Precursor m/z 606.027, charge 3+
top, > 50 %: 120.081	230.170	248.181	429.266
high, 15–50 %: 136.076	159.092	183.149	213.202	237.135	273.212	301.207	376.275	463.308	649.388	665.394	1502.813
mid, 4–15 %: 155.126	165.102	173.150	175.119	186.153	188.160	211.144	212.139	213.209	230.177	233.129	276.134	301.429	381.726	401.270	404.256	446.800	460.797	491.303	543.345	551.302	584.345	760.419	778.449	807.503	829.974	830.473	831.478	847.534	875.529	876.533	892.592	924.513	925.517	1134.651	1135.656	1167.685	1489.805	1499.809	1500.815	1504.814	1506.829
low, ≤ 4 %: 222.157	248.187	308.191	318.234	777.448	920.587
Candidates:
#1 (+229.16)-AQPRPLFQWSK(+229.16) - very high, 99%
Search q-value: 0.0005; Order taken from the database: P3-R4, P5-L6
Annotation: 376.275 -> y(1) | 463.308 -> y(2) | 649.388 -> y(3) | 777.448 -> y(4) | 924.513 -> y(5) | 1134.651 -> y(7) | 301.207 -> b(1) | 429.266 -> b(2) | 1167.685 -> b(8) | 584.345 -> b(8)^2 | 760.419 -> y(4)-NH3 | 665.394 -> b(4)-NH3 | 381.726 -> b(5)-NH3^2 | 875.529 -> b(6)-NH3 | 273.212 -> a(1) | 401.270 -> a(2) | 183.149 -> int PL-CO | 211.144 -> int PL | 276.134 -> int FQ | 120.081 -> F immonium | 159.092 -> W immonium | 230.170 -> whole tag | 925.517 -> y(5) 13C

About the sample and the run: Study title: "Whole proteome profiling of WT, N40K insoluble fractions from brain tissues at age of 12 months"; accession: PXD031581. The specimen is from Mus musculus. Conditions of this sample: run type: fraction series; material: hippocampus; time: 12 months of age; extract: RIPA-insoluble fraction (8 M urea, 2% SDS); tmt mix: wild type and N40K transgenic; fraction: 32. Proteins were subjected to digestion with trypsin. The instrument in this experiment was Q Exactive HF; ions were fragmented by HCD.